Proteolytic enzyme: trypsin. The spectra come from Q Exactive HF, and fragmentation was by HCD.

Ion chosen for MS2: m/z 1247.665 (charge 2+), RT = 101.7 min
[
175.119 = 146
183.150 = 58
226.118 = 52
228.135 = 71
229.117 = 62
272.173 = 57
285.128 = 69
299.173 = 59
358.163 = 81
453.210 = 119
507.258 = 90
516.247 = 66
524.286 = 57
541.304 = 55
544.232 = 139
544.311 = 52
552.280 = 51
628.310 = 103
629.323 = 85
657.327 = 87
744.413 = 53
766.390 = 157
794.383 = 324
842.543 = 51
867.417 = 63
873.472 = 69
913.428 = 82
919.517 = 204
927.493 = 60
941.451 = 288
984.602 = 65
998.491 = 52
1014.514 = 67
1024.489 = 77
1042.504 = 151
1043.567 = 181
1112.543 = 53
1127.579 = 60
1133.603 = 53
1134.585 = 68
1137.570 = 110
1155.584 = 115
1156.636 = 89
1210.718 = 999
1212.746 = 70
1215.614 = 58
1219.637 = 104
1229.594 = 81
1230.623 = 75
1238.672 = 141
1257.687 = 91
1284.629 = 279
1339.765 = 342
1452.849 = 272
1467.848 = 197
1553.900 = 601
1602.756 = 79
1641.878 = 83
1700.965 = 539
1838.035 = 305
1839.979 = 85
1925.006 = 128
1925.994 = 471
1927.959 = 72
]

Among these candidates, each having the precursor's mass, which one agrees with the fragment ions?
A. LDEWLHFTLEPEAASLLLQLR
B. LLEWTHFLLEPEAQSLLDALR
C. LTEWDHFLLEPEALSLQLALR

It's A: LDEWLHFTLEPEAASLLLQLR.

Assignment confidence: good, 90%
Annotation: 175.119 = y1 | 229.117 = b2 | 358.163 = b3 | 516.247 = a4 | 544.232 = b4 | 657.327 = b5 | 766.390 = a6 | 794.383 = b6 | 842.543 = y7 | 919.517 = y16^2+ | 941.451 = b7 | 1024.489 = b8-H2O | 1042.504 = b8 | 1133.603 = y19^2+ | 1137.570 = b9-H2O | 1155.584 = b9 | 1210.718 = y11 | 1238.672 = precursor-H2O^2+ | 1284.629 = b10 | 1339.765 = y12 | 1452.849 = y13 | 1553.900 = y14 | 1700.965 = y15 | 1838.035 = y16